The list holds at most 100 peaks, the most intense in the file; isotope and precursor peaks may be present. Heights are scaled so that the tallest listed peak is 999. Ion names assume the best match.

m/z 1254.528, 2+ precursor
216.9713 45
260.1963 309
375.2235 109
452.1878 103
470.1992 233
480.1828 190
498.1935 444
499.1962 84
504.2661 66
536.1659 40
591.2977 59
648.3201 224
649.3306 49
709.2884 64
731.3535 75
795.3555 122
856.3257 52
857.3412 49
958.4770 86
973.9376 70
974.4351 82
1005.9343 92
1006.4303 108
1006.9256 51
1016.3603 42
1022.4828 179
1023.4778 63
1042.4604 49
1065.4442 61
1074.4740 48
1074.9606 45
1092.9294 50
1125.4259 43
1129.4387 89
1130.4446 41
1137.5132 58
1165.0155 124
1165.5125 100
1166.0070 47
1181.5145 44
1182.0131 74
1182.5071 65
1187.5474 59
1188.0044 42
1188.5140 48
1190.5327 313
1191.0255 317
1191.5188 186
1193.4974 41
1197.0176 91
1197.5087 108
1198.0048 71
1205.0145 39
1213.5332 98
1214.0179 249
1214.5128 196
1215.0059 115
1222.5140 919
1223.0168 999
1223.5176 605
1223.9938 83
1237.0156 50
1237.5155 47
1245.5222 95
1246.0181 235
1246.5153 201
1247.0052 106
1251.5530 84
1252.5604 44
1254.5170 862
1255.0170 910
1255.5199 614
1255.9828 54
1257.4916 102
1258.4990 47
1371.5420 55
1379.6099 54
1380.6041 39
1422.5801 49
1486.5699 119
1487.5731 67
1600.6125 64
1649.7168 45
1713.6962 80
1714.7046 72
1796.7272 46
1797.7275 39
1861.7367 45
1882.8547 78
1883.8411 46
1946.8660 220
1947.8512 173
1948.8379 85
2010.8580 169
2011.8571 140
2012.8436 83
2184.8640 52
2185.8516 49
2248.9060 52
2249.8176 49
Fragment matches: 260.1963 [y2 +LK], 375.2235 [y3 +D], 504.2661 [y4 +E], 591.2977 [y5 +S], 648.3201 [y6 +G], 795.3555 [y7 +M[Oxidation]], 1022.4828 [y9 +NL], 1137.5132 [y10 +D], 1251.5530 [y11 +N], 1379.6099 [y12 +Q], 2010.8580 [y17], 1005.9343 [y17++], 1197.0176 [y21++], 498.1935 [b5], 709.2884 [b7 +PN], 856.3257 [b8 +M[Oxidation]], 1016.3603 [b9 +C[Carbamidomethyl]], 1129.4387 [b10 +L], 1257.4916 [b11 +Q], 1371.5420 [b12 +N], 1486.5699 [b13 +D], 1600.6125 [b14 +N], 1713.6962 [b15 +L], 731.3535 [y7-CH4SO], 1187.5474 [y11-CH4SO], 1946.8660 [y17-CH4SO], 973.9376 [y17-CH4SO++], 1165.0155 [y21-CH4SO++], 1188.0044 [y21-H2O++], 480.1828 [b5-H2O], 1065.4442 [b10-CH4SO], 1193.4974 [b11-CH4SO], 1422.5801 [b13-CH4SO], 1796.7272 [b16-CH4SO], 2184.8640 [b20-CH4SO], 470.1992 [a5], 1245.5222 [precursor-H2O++], 1246.0181 [precursor-NH3++], 499.1962 [b5 isotope], 974.4351 [y17-CH4SO++ isotope], 1006.4303 [y17++ isotope], 1006.9256 [y17++ 2nd isotope], 1023.4778 [y9 isotope], 1130.4446 [b10 isotope], 1165.5125 [y21-CH4SO++ isotope], 1166.0070 [y21-CH4SO++ 2nd isotope], 1188.5140 [y21-H2O++ isotope], 1246.5153 [precursor-NH3++ isotope], 1252.5604 [y11 isotope], 1258.4990 [b11 isotope], 1380.6041 [y12 isotope], 1487.5731 [b13 isotope], 1714.7046 [b15 isotope], 1797.7275 [b16-CH4SO isotope], 2011.8571 [y17 isotope], 2012.8436 [y17 2nd isotope], 2185.8516 [b20-CH4SO isotope]
Rank 1: DGTSHPNM[Oxidation]C[Carbamidomethyl]LQNDNLM[Oxidation]GSEDLK
P(correct): 0.99
Other contenders: nothing close
Mods: oxidation on M8, carbamidomethylation on C9 and oxidation on M16
Formula: C98H158N30O41S3
Calculated monoisotopic mass: 2507.0363 Da
Cleavages seen: 16 of 21
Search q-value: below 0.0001
Source protein: Pyrethroid hydrolase Ces2e (Ces2e, Q8BK48)
Position in protein: 87-108
Protein's organism: Mus musculus

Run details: Sample species: Mus musculus. The sample: strain: C57BL/6; material: jejunum enterocytes. Enzymatic digestion was performed using trypsin. Tandem mass spectra were obtained by HCD.